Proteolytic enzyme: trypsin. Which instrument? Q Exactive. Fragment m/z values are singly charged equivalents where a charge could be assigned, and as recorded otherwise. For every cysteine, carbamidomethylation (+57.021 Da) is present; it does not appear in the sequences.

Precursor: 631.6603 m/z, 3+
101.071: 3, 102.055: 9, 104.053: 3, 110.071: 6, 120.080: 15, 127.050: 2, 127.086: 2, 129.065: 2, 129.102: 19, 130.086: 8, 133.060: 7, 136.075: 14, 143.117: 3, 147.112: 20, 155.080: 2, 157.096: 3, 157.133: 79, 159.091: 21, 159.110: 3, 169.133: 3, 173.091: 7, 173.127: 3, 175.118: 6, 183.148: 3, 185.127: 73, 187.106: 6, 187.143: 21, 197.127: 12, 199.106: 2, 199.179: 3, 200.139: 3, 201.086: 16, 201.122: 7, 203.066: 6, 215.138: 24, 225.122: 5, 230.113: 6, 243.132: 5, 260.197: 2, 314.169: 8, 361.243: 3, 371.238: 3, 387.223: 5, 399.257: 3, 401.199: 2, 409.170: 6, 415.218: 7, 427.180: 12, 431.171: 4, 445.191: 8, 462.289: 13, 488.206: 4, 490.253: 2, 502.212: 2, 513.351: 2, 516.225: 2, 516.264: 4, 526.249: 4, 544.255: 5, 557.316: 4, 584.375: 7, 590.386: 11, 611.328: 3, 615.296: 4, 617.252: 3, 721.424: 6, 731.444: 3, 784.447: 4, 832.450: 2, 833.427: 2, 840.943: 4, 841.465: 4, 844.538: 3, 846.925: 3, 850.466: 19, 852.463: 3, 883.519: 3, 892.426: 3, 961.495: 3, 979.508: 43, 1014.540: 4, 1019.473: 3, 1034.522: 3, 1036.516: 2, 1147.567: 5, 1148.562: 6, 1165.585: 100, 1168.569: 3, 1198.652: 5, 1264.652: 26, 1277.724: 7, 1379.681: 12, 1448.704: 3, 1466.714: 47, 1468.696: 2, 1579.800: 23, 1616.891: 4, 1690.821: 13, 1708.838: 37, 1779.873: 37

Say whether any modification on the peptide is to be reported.
No, there is none to report.

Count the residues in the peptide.
16 residues.

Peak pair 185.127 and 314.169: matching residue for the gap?
Gap 129.042: glutamate (E), residue mass 129.043.

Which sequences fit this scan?
LAEISDVWEEMKTTLK (almost certain)

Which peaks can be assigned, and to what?
102.06 imm(E) | 104.05 imm(M) | 129.10 y1-H2O | 130.09 y1-NH3 | 147.11 y1 | 157.13 a2 | 159.09 imm(W) | 173.09 AE-CO internal | 173.13 IS-CO internal | 185.13 b2 | 187.14 TL-CO internal | 197.13 TL-H2O internal | 201.09 AE internal | 201.12 IS internal | 203.07 SD internal | 215.14 TL internal | 225.12 EI-H2O internal | 243.13 EI internal | 260.20 y2 | 314.17 b3 | 361.24 y3 | 401.20 AEIS internal | 415.22 ISDV internal | 445.19 EISD internal | 462.29 y4 | 490.25 y8^2+ | 590.39 y5 | 721.42 y6 | 832.45 y7-H2O | 850.47 y7 | 961.50 y8-H2O | 979.51 y8 | 1147.57 y9-H2O | 1148.56 y9-NH3 | 1165.59 y9 | 1264.65 y10 | 1379.68 y11 | 1448.70 y12-H2O | 1466.71 y12 | 1579.80 y13 | 1690.82 y14-H2O | 1708.84 y14 | 1779.87 y15